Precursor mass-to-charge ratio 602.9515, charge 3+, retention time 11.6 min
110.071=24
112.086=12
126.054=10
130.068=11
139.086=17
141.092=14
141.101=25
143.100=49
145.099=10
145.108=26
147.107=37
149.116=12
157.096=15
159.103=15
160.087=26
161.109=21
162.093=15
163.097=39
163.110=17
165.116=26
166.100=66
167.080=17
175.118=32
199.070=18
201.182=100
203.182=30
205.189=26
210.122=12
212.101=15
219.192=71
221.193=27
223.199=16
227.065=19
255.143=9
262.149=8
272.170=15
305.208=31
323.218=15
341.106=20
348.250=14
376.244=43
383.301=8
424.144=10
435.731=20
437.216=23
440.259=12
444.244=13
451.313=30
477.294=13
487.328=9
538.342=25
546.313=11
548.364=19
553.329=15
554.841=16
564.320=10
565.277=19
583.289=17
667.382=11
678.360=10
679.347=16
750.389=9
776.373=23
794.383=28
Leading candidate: [iTRAQ8plex]-ATSNAS[Phospho]PPNPSHSR [0.70]; else [iTRAQ8plex]-ATSNASPPNPS[Phospho]HSR [0.30]
Too few site-determining ions to place the modification firmly.
Protein match: LD28380p (anon-WO0140519.52, Q8SWW4) | Location: 968-981 | Measured neutral mass: 1805.833 Da
Marked peaks for the first candidate:
376.244: b1
175.118: y1
305.208: tag ion
794.383: y7
110.071: imm(H)
437.216: y8-H2O++
776.373: y7-H2O
565.277: y5-H2O
583.289: y5
348.250: a1
477.294: b2
112.086: imm(R-NH3)
546.313: b3-H2O
678.360: b4
564.320: b3
262.149: y2

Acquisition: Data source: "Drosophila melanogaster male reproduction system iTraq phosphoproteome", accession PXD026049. The sample was obtained from Drosophila melanogaster. The sample: material: male reproductive system (testis, accessory gland, ejaculatory duct, ejaculatory bulb); extract: TiO2 phosphopeptide enrichment; mixed conditions: Wolbachia wMel-infected and uninfected males, 3 replicates each. The protease here was trypsin. The fragmentation method was HCD, and the measurements were made on Q Exactive HF.